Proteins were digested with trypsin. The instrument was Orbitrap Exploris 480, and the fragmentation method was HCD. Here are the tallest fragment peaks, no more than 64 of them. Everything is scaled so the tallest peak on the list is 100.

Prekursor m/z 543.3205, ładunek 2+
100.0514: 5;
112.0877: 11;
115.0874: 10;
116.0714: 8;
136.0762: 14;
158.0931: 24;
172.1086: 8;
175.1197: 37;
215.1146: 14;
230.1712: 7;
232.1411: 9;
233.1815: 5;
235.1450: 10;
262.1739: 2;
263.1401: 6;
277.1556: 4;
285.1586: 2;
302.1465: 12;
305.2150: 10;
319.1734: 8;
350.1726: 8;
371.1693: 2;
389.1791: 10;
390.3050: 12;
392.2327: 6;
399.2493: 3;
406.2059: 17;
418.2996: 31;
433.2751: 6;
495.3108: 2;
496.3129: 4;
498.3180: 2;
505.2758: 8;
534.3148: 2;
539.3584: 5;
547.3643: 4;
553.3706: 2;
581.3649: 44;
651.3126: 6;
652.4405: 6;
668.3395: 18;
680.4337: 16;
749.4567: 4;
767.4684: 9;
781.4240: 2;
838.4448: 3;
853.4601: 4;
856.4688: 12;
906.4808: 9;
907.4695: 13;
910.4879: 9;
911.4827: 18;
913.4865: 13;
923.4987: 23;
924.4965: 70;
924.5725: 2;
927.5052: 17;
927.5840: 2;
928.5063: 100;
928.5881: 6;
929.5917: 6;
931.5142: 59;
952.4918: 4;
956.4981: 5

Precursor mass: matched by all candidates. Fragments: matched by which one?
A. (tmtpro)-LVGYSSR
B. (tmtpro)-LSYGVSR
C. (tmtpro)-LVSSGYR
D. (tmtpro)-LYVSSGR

Option D. Matched b and y ions by option: 3 for A, 3 for B, 3 for C and 10 for D.

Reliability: near certain, 99%
Marked peaks:
581.3649,b2
175.1197,y1
418.2996,b1
158.0931,y1-NH3
668.3395,y6
406.2059,y4
680.4337,b3
136.0762,Imm-Y
215.1146,y2-NH3
302.1465,y3-NH3
390.3050,a1
112.0877,Imm-R-NH3
305.2150,whole tag
389.1791,y4-NH3
232.1411,y2
767.4684,b4
350.1726,int. YVS
319.1734,y3
505.2758,y5
652.4405,a3
651.3126,y6-NH3
749.4567,b4-H2O
553.3706,a2
534.3148,prec-H2O^2+